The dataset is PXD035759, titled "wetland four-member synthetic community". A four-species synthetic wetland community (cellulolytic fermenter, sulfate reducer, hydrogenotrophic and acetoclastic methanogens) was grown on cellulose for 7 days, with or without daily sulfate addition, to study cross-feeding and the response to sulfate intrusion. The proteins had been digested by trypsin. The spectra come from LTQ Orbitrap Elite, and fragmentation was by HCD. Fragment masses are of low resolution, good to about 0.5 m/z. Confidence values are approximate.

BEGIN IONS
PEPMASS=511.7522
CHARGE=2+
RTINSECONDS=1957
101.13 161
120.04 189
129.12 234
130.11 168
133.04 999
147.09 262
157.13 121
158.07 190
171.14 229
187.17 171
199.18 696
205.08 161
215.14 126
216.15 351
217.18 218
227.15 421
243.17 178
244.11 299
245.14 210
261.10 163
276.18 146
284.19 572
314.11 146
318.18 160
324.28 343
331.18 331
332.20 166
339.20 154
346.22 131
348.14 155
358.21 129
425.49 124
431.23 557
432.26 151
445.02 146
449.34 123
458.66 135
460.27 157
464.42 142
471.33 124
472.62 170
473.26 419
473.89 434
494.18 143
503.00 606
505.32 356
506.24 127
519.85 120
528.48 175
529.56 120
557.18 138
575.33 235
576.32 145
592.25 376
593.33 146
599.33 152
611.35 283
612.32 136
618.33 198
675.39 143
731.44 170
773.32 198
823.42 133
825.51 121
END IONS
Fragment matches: y1 +N = 133.04 | y2 +Q = 261.10 | y3 +S = 348.14 | y5 +PF = 592.25 | b2 +LL = 227.15 | b3 +G = 284.19 | b4 +M(ox) = 431.23 | b6 +PF = 675.39 | y2-NH3 = 244.11 | a2 = 199.18 | parent-H2O++ = 503.00 | F immonium = 120.04 | b4 M+1 = 432.26 | y5 M+1 = 593.33
Candidates:
* LLGM(ox)PFSQN | confident
Mods: oxidation on M4
Theoretical neutral mass: 1021.4903 Da
Mass error: -0.4 ppm
Share of listed intensity explained: 37%
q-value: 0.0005
Source protein: Large ribosomal subunit protein uL5 (rplE, B8I7Z1)
Protein positions: 172-180
Organism: Ruminiclostridium cellulolyticum
Order not fixed by the main ion series: P5-F6